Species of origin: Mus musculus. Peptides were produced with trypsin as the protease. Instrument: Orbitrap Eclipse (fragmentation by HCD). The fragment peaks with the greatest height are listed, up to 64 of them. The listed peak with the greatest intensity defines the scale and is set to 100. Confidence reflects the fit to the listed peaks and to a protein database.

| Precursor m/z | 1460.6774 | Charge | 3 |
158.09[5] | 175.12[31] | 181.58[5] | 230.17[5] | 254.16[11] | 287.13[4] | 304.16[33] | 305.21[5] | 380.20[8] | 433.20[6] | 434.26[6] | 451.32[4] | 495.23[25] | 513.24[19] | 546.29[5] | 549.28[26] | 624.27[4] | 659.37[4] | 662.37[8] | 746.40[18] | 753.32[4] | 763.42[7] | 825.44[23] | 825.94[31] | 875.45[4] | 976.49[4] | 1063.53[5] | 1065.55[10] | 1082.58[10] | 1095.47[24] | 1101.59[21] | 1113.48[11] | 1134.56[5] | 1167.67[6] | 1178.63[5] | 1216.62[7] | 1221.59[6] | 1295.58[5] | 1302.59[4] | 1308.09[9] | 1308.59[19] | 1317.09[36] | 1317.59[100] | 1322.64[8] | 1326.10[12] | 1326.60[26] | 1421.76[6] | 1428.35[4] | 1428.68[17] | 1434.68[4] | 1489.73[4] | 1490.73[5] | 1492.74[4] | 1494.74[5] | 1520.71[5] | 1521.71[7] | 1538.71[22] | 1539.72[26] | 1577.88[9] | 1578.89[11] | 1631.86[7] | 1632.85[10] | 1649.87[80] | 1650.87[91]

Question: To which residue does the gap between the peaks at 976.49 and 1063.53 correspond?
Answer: Gap of 87.04 observed, consistent with residue mass 87.03 for serine (S).

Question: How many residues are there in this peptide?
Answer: 35 residues.

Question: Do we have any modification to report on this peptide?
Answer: Yes, it has a TMTpro tag on the N-terminus and phosphorylation on S15.

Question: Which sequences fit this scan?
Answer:
  [+304.2071]-EDITYRLPELDPRGS[+79.9663]DEENLDSETSASTESLLEER 90%
  [+304.2071]-EDITYRLPELDPRGSDEENLDS[+79.9663]ETSASTESLLEER 5%
The peaks do not settle the modification site.

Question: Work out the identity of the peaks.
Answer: 158.09 y1-NH3, 175.12 y1, 254.16 internal PR, 287.13 y2-NH3, 304.16 y2, 305.21 tag ion, 433.20 y3, 434.26 b1, 546.29 y4, 549.28 b2, 659.37 y5, 662.37 b3, 746.40 y6, 763.42 b4, 825.44 b11++, 825.94 b11++ M+1, 875.45 y7, 976.49 y8, 1063.53 y9, 1065.55 b6-NH3, 1082.58 b6, 1134.56 y10, 1178.63 b7-NH3, 1221.59 y11, 1317.09 y24-H3PO4++, 1317.59 y24-H3PO4++ M+1, 1322.64 y12, 1421.76 b9, 1520.71 y14-H2O, 1521.71 y14-H2O M+1, 1538.71 y14, 1539.72 y14 M+1, 1631.86 b11-H2O, 1632.85 b11-NH3, 1649.87 b11, 1650.87 b11 M+1